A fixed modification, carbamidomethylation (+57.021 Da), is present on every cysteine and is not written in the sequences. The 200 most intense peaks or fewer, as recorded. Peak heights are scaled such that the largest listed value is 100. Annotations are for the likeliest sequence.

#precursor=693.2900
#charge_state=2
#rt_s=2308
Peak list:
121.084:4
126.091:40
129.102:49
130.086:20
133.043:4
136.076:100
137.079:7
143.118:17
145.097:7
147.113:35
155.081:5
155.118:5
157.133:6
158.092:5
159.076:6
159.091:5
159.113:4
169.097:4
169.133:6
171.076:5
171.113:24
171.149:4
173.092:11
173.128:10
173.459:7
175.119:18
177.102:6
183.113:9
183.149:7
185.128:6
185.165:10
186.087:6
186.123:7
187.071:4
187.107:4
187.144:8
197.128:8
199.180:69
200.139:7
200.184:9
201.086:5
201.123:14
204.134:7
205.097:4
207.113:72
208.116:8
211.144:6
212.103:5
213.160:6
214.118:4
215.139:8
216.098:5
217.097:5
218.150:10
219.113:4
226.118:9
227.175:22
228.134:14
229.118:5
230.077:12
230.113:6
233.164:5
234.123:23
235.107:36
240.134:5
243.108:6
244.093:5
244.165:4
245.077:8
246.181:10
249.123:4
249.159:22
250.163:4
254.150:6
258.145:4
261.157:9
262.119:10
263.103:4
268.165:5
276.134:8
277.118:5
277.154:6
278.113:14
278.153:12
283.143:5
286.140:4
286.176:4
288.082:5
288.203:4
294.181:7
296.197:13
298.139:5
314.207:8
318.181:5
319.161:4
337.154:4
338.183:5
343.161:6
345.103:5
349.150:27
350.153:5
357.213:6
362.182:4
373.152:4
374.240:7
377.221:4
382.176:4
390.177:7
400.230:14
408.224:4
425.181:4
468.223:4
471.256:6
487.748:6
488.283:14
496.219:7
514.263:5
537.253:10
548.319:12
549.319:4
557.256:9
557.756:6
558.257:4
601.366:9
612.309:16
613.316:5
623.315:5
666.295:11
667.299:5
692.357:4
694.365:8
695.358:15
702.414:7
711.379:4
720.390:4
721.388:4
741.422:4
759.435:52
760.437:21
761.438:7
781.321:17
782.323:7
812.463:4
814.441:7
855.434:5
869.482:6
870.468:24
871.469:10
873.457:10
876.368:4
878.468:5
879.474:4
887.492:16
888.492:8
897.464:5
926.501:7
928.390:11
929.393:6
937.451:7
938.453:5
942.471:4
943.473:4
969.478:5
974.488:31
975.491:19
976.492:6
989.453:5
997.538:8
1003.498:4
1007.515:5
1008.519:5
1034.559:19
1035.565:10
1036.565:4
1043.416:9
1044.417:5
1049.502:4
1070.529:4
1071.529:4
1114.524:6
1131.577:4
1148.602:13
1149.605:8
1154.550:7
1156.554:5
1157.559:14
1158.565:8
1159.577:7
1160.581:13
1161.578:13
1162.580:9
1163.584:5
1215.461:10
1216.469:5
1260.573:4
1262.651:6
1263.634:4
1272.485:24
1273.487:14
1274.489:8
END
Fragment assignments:
y1-H2O: 129.10
y1-NH3: 130.09
imm(C(cam)): 133.04
a2: 143.12
y1: 147.11
b2: 171.11
a3: 200.14
b3: 228.13
y2: 278.15
b4: 343.16
y3: 377.22
y4: 537.25
y5: 666.30
y5 M+1: 667.30
y6: 781.32
y6 M+1: 782.32
y7: 928.39
y7 M+1: 929.39
y8: 1043.42
y8 M+1: 1044.42
y10: 1215.46
y10 M+1: 1216.47
y11: 1272.49
y11 M+1: 1273.49
y11 M+2: 1274.49
Sequences that fit:
  LGGDDFDECVMK (prob. 0.99)
PTMs: only the fixed ones | Formula: C57H88N14O22S2 | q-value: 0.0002 | Precursor neutral mass: 1384.565 Da | Residues the ladder does not order: none
Probably co-isolated: LGFEGGQM[+15.9949]PLYR (2+, m/z 692.34): y1 175.12, b3 318.18, y2 338.18, y4 548.32, y5 695.36, y8 937.45

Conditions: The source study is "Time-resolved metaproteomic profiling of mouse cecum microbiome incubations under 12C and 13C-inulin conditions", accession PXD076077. Digest: trypsin. Spectra from Orbitrap Fusion, fragmentation method HCD.